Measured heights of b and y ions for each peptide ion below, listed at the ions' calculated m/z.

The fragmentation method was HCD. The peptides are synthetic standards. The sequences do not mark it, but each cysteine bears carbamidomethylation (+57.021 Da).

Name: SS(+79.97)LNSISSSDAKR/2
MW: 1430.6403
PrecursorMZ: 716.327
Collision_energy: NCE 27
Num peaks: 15
175.119 8 y1
303.214 2 y2
374.251 9 y3
475.749 2 y9^2+
482.165 2 b4
489.278 4 y4
532.770 11 y10^2+
576.310 8 y5
589.312 9 y11^2+
663.342 22 y6
672.811 2 y12^2+
750.374 100 y7
863.458 27 y8
950.490 32 y9
1064.533 23 y10

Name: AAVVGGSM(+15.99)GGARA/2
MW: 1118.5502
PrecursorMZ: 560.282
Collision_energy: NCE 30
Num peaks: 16
143.081 10 b2
242.150 64 b3
341.218 9 b4
361.666 2 y8^2+
374.215 2 y4
390.177 5 y9^2+
398.240 2 b5
431.236 6 y5
439.711 32 y10^2+
489.245 9 y11^2+
578.271 5 y6
665.304 6 y7
722.325 24 y8
779.346 100 y9
878.415 42 y10
977.483 4 y11

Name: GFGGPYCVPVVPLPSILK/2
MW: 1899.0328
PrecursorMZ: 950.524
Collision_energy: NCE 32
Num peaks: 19
147.113 5 y1
205.097 2 b2
260.197 12 y2
262.119 3 b3
373.281 4 y3
557.366 64 y5
579.256 10 b6
739.287 6 b7
767.503 83 y7
838.355 12 b8
866.571 14 y8
965.639 3 y9
1034.476 6 b10
1062.692 100 y10
1133.545 7 b11
1161.760 15 y11
1230.598 3 b12
1321.791 5 y12
1343.682 4 b13

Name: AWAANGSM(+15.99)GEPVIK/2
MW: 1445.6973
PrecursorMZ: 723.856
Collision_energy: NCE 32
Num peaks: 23
147.113 15 y1
258.124 100 b2
260.197 23 y2
329.161 59 b3
359.265 2 y3
395.212 2 y7^2+
400.198 8 b4
456.318 88 y4
524.261 4 y10^2+
559.779 2 y11^2+
571.262 2 b6
585.361 2 y5
595.298 2 y12^2+
642.382 20 y6
688.337 2 y13^2+
789.417 12 y7
862.351 1 b9
876.450 13 y8
933.471 31 y9
991.394 2 b10
1047.514 35 y10
1118.551 31 y11
1189.588 33 y12

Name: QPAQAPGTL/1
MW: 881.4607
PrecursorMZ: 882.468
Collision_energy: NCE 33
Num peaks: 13
132.102 1 y1
226.119 12 b2
233.150 13 y2
290.171 5 y3
297.156 84 b3
387.224 100 y4
425.214 15 b4
458.261 26 y5
496.251 26 b5
586.320 1 y6
657.357 1 y7
751.373 8 b8
754.409 3 y8

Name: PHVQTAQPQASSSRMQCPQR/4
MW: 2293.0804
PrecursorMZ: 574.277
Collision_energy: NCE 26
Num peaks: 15
235.119 6 b2
317.669 6 b6^2+
381.698 7 b7^2+
430.225 3 b8^2+
462.246 7 b4
494.254 3 b9^2+
511.573 85 y13^3+
563.294 12 b5
618.782 28 y10^2+
634.331 22 b6
654.301 54 y11^2+
718.330 16 y12^2+
762.389 37 b7
766.856 100 y13^2+
830.886 4 y14^2+

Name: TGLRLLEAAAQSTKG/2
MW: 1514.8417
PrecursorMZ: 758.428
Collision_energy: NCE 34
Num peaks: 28
159.076 3 b2
204.134 80 y2
272.160 3 b3
305.182 38 y3
392.214 33 y4
427.758 35 b8^2+
428.262 24 b4
463.277 35 b9^2+
498.795 18 b10^2+
520.273 10 y5
541.346 6 b5
562.825 3 b11^2+
591.310 12 y6
606.341 6 b12^2+
654.430 16 b6
662.347 4 y7
707.904 3 y14^2+
733.384 9 y8
783.472 46 b7
854.509 44 b8
862.427 5 y9
925.547 84 b9
975.511 8 y10
996.584 100 b10
1088.595 6 y11
1124.642 69 b11
1211.674 36 b12
1312.722 40 b13